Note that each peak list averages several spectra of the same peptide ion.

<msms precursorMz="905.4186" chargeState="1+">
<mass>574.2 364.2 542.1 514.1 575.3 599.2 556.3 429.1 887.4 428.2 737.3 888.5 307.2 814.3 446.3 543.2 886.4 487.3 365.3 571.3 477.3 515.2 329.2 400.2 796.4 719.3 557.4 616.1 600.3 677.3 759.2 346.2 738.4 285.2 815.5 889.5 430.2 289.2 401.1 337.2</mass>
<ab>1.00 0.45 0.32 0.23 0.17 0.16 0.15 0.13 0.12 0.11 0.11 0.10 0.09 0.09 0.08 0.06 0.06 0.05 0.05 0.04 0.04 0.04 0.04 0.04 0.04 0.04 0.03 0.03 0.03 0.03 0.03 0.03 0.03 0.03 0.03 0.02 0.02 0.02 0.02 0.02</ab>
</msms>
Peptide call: Q[Gln->pyro-Glu]GYPIGC[Carbamidomethyl]K
Reliability: secure
Share of listed intensity explained: 72%
Cleavages seen: 5 of 7
Source protein: Large ribosomal subunit protein uL5 (rplE, P62399)
Taxon: Escherichia coli
Residues the ladder does not order: Q1-G2, C7-K8
Ion assignments: y2 (307.2) | y3 (364.2) | y3 iso1 (365.3) | b4 (429.1) | b4 iso1 (430.2) | a5 (514.1) | b5 (542.1) | b5 iso1 (543.2) | y5 (574.2) | y5 iso1 (575.3) | b6 (599.2) | b6 iso1 (600.3) | y6 (737.3) | y6 iso1 (738.4) | prec-H2O (887.4)

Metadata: The sample was taken from Escherichia coli. Fragmentation used: CID. Fragment tolerance: 0.5 m/z.